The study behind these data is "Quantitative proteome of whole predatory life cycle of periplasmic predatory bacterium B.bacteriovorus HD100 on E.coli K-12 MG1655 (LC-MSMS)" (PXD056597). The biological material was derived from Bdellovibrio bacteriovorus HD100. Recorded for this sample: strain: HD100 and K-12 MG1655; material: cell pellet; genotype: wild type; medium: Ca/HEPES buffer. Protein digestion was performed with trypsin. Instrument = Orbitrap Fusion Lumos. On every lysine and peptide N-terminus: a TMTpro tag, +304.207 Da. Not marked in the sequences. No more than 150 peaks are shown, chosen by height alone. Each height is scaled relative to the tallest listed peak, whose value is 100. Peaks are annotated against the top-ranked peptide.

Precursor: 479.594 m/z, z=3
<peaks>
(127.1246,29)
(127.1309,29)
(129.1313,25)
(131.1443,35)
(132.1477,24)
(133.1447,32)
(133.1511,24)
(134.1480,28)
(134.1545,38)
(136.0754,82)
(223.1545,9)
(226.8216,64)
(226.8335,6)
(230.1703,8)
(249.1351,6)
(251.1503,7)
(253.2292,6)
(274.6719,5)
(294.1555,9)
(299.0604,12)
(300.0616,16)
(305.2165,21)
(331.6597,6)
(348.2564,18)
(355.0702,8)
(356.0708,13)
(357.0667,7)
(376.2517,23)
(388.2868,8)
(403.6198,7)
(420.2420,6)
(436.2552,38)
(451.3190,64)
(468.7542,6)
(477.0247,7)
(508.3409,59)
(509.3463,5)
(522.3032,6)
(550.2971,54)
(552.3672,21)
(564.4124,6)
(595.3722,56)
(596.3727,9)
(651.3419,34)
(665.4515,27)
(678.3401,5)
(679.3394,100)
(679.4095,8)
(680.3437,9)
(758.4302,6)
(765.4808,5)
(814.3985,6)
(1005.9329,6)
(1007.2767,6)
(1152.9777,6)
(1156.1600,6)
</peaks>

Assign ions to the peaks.
b3 (679.3394) | immonium Y (136.0754) | y1 (451.3190) | y2 (508.3409) | y3 (595.3722) | b2 (550.2971) | reporter (134.1545) | b1 (436.2552) | reporter (131.1443) | a3 (651.3419) | reporter (133.1447) | reporter (127.1309) | reporter (127.1246) | reporter (134.1480) | reporter (129.1313) | reporter (132.1477) | reporter (133.1511) | cleaved tag (305.2165) | b3 iso1 (680.3437) | y3 iso1 (596.3727) | a2 (522.3032) | y4 (758.4302) | y2 iso1 (509.3463)

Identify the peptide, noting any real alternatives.
1) MNEYSGK, probability 99%